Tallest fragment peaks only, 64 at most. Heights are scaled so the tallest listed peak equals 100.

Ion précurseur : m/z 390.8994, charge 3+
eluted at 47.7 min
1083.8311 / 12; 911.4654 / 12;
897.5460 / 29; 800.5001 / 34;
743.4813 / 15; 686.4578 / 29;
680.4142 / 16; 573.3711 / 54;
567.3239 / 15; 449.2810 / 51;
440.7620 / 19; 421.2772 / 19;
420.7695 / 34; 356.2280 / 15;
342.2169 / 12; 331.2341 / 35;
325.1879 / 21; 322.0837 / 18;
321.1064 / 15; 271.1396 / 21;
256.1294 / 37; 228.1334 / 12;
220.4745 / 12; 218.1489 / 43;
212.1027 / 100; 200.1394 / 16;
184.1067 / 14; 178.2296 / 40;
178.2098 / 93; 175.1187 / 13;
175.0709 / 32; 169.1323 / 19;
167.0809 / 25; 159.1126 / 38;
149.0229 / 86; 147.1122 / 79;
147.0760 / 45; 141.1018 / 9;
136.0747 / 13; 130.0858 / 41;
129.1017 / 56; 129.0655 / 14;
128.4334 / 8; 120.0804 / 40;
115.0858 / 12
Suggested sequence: SSVPNIK[+114.0429]LAK (0.99)
Molecular formula: C51H91N15O16
Calculated mass: 1169.6768 Da
Matched intensity: 46%
Bonds covered: 8 of 9
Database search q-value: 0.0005
Annotated peaks: 129.1017 y1-H2O, 130.0858 y1-NH3, 147.0760 a2, 147.1122 y1, 175.0709 b2, 200.1394 y2-H2O, 218.1489 y2, 256.1294 b3-H2O, 325.1879 internal PNI, 331.2341 y3, 440.7620 y7-NH3^2, 449.2810 y7^2, 567.3239 internal PNIK[+114.0429], 573.3711 y4, 686.4578 y5, 800.5001 y6, 897.5460 y7

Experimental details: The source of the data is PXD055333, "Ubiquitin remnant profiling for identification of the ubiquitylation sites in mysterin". Source organism: Homo sapiens. Protease: trypsin. MS2 spectra: HCD, acquired on Orbitrap Fusion Lumos.